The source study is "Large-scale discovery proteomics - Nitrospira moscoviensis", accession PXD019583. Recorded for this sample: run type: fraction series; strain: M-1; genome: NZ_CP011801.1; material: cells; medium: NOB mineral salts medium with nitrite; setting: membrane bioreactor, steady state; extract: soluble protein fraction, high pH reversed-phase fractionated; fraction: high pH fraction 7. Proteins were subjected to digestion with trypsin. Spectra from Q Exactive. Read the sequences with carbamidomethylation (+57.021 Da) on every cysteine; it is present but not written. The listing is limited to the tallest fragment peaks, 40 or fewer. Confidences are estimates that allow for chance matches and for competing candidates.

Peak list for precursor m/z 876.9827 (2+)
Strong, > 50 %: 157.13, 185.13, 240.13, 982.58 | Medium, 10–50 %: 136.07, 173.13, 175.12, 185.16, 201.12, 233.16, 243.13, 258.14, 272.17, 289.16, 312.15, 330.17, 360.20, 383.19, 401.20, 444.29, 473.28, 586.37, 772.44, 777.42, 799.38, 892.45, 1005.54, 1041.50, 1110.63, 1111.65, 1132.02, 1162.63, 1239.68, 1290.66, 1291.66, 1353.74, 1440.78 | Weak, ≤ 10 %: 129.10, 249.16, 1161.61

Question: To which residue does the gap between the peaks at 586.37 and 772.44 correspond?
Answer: Subtraction gives 186.07, which matches the residue mass of tryptophan (W) (186.08).

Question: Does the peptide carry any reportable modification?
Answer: No modifications to list.

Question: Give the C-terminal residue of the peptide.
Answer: Arginine, i.e. R.

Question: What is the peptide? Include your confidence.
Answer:
* ALESIEQPIWLIAGGR (prob. 99%)

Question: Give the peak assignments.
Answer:
  157.13 a2
  173.13 internal SI-CO
  175.12 y1
  185.13 b2
  201.12 internal SI
  243.13 internal LE
  289.16 y3
  360.20 y4
  383.19 b4-H2O
  401.20 b4
  473.28 y5
  586.37 y6
  772.44 y7
  982.58 y9
  1110.63 y10
  1239.68 y11

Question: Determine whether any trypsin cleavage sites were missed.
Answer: None.